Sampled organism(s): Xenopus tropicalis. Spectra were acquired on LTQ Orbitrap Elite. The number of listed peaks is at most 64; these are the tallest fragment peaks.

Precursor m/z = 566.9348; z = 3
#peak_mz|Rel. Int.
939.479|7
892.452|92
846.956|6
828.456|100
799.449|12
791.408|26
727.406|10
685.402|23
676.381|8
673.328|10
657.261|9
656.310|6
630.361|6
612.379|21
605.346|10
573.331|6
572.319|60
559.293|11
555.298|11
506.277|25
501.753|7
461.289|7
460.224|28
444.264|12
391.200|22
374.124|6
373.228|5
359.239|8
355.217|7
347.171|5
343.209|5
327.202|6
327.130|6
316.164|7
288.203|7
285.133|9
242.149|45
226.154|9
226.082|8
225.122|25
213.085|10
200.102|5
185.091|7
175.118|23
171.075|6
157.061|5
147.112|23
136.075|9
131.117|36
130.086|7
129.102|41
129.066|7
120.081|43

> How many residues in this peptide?
The peptide has 14 residues.

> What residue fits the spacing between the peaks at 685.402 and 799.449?
The gap equals 114.047 and corresponds to asparagine (N), which has a residue mass of 114.043.

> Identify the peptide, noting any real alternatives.
KPFAQLNENVS[+79.9663]PM[+15.9949]K
Probability: 0.99

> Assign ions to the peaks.
572.319 -> b5; 120.081 -> Imm-F; 129.102 -> y1-H2O; 460.224 -> y4-H3PO4; 685.402 -> b6; 147.112 -> y1; 391.200 -> y3; 799.449 -> b7; 444.264 -> b4; 555.298 -> b5-NH3; 559.293 -> y5-H3PO4; 673.328 -> y6-H3PO4; 657.261 -> y5; 226.154 -> b2; 130.086 -> y1-NH3; 355.217 -> b3-H2O; 316.164 -> internal-PFA; 327.202 -> y3-CH4SO; 573.331 -> b5 13C; 343.209 -> b6^2; 373.228 -> b3; 347.171 -> internal-FAQ

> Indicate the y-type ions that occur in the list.
y1, y3 and y5.